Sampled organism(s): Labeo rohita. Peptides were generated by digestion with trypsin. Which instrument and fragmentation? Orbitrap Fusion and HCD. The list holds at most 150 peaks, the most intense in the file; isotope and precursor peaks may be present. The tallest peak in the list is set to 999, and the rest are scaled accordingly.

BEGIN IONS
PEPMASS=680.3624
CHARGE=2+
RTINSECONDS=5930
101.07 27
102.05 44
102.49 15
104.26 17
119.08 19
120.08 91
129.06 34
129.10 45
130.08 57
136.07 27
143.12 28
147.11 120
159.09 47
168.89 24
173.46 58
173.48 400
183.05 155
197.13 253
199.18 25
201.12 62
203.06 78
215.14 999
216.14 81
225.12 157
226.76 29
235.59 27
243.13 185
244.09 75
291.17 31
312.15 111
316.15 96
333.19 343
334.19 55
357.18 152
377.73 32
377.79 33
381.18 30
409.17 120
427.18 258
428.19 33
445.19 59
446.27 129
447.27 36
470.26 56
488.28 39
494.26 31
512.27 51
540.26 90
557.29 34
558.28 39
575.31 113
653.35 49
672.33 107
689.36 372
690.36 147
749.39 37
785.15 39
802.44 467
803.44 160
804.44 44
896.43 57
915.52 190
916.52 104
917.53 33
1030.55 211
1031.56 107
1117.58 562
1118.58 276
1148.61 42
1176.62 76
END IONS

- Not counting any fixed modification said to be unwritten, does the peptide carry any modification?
  No modifications to list.

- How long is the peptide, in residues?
  Its length is 11 residues.

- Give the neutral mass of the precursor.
  With 1.00728 as the proton mass, (m/z − 1.00728) × 2 = 1358.710 Da.

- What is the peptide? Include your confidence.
  1. ELSDLLNELWK (high, 99%)

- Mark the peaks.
  a1+ at 102.05, y1-H2O+ at 129.10, y1-NH3+ at 130.08, y1+ at 147.11, immonium W at 159.09, internal LS at 201.12, internal SD at 203.06, a2+ at 215.14, a2+ isotope at 216.14, b2-H2O+ at 225.12, b2+ at 243.13, internal NE at 244.09, b3-H2O+ at 312.15, internal LSD at 316.15, y2+ at 333.19, y2+ isotope at 334.19, internal LNE at 357.18, b4-H2O+ at 427.18, b4-H2O+ isotope at 428.19, b4+ at 445.19, y3+ at 446.27, internal LLNE at 470.26, b5-H2O+ at 540.26, y4+ at 575.31, b6-H2O+ at 653.35, y5-NH3+ at 672.33, y5+ at 689.36, y5+ isotope at 690.36, y6+ at 802.44, y6+ isotope at 803.44, b8-H2O+ at 896.43, y7+ at 915.52, y7+ isotope at 916.52, y7+ 2nd isotope at 917.53, y8+ at 1030.55, y8+ isotope at 1031.56, y9+ at 1117.58, y9+ isotope at 1118.58

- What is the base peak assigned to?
  m/z 215.14 is assigned as a2+, that is, the first 2 residues (EL), charge 1+, minus CO.

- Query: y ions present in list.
  y1, y2, y3, y4, y5, y6, y7, y8 and y9.

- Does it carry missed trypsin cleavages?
  No site was missed.